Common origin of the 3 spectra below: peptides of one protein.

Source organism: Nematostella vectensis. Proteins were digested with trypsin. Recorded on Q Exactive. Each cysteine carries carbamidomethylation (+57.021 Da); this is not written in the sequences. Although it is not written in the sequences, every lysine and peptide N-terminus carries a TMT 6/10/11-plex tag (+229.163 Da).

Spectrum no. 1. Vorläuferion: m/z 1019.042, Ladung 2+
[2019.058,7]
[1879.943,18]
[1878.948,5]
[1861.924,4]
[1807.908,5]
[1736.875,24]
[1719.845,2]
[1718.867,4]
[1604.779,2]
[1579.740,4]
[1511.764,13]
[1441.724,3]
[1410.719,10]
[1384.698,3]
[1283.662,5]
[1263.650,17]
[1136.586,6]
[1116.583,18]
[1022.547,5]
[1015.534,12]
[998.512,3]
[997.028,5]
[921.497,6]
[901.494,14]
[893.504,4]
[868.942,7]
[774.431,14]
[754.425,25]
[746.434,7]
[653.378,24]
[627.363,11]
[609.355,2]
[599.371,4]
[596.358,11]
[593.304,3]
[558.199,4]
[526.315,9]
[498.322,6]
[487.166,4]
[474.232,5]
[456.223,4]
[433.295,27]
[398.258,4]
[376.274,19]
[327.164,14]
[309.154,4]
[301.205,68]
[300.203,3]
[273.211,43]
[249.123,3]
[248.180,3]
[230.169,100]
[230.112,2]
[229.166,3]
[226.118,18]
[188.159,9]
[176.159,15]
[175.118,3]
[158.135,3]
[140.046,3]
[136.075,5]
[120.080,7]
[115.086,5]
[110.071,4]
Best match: APQTFFTNFTGYGK (confident)
Fragment assignments: tag ion at 230.169, b1 at 301.205, a1 at 273.211, y2 at 433.295, y5 at 754.425, y4 at 653.378, y13 at 1736.875, y1 at 376.274, y8 at 1116.583, internal PQ at 226.118, y9 at 1263.650, internal PQT at 327.164, b5 at 774.431, y6 at 901.494, y11 at 1511.764, y7 at 1015.534, y3 at 596.358, b4 at 627.363, y10 at 1410.719, b3 at 526.315, a5 at 746.434, immonium F at 120.080, y13^2 at 868.942, b6 at 921.497, b8 at 1136.586, a3 at 498.322, b7 at 1022.547, immonium Y at 136.075, b9 at 1283.662, internal PQTF at 474.232, internal PQT-H2O at 309.154, a4 at 599.371, y13-H2O at 1718.867, b2 at 398.258, a6 at 893.504, y7-NH3 at 998.512, internal TF at 249.123, b11 at 1441.724, b10 at 1384.698, internal QT at 230.112, b12 at 1604.779, b4-H2O at 609.355, y13-NH3 at 1719.845

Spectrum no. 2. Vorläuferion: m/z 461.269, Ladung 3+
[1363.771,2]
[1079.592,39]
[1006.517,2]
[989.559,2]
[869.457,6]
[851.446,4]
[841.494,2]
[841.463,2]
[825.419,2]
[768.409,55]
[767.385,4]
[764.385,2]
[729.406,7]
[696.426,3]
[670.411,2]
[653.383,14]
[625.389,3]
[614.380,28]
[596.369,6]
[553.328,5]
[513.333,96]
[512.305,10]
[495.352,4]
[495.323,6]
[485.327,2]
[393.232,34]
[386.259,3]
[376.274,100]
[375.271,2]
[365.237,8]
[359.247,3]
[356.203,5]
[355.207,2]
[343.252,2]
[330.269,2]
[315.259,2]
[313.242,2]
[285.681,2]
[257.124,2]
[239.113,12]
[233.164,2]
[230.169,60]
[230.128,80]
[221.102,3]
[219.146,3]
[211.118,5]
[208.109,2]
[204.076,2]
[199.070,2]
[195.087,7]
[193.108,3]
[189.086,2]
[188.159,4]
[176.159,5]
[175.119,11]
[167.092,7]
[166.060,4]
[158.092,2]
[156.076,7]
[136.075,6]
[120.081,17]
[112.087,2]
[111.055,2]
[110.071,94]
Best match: YFLDTHK (confident)
Fragment assignments: y1 at 376.274, y2 at 513.333, immonium H at 110.071, tag ion at 230.169, b4 at 768.409, b1 at 393.232, y3 at 614.380, immonium F at 120.081, b3 at 653.383, internal TH at 239.113, a2 at 512.305, a1 at 365.237, y4 at 729.406, b5 at 869.457, immonium Y at 136.075, y3-H2O at 596.369, y2-H2O at 495.323, y4-H2O^2 at 356.203, internal TH-CO at 211.118, b5-H2O at 851.446, internal TH-H2O at 221.102, a3 at 625.389, y1-NH3 at 359.247, a5 at 841.463, y6 at 989.559, b6 at 1006.517

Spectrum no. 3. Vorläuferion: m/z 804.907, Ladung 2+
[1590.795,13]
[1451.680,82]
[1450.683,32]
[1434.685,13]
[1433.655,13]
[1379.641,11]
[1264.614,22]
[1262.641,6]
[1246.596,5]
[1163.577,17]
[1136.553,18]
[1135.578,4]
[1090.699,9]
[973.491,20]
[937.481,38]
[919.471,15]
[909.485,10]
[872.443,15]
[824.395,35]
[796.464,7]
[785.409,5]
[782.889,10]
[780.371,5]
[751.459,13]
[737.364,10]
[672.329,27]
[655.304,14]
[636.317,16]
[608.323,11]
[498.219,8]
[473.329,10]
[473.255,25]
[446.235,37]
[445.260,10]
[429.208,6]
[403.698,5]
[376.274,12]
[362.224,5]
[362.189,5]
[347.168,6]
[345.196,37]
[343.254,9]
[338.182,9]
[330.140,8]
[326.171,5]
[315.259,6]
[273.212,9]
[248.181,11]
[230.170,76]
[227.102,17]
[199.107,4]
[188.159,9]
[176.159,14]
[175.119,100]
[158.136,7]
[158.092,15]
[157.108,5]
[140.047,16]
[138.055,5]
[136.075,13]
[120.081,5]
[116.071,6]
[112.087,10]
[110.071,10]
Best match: DQYTSLPEVGDR (confident)
Fragment assignments: y1 at 175.119, tag ion at 230.170, b6 at 937.481, y4 at 446.235, b1 at 345.196, b5 at 824.395, y6 at 672.329, b2 at 473.255, y11 at 1264.614, y9 at 973.491, y10 at 1136.553, b8 at 1163.577, internal PE at 227.102, b3 at 636.317, y1-NH3 at 158.092, y8 at 872.443, b6-H2O at 919.471, y6-NH3 at 655.304, b11 at 1434.685, immonium Y at 136.075, a3 at 608.323, immonium R-NH3 at 112.087, a6 at 909.485, a2 at 445.260, b4 at 737.364, y3-NH3 at 330.140, internal PEVGD at 498.219, y4-NH3 at 429.208, b9 at 1262.641, y3 at 347.168, y7 at 785.409, y11-H2O at 1246.596, internal PEV at 326.171, y1-H2O at 157.108, a8 at 1135.578, internal PE-CO at 199.107

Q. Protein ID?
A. Uricase (NEMVEDRAFT_v1g175574, A7SYI1).

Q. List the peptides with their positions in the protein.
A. APQTFFTNFTGYGK (2-15), YFLDTHK (90-96), DQYTSLPEVGDR (169-180).

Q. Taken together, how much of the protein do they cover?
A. 11% of the protein: 33 of 297 residues.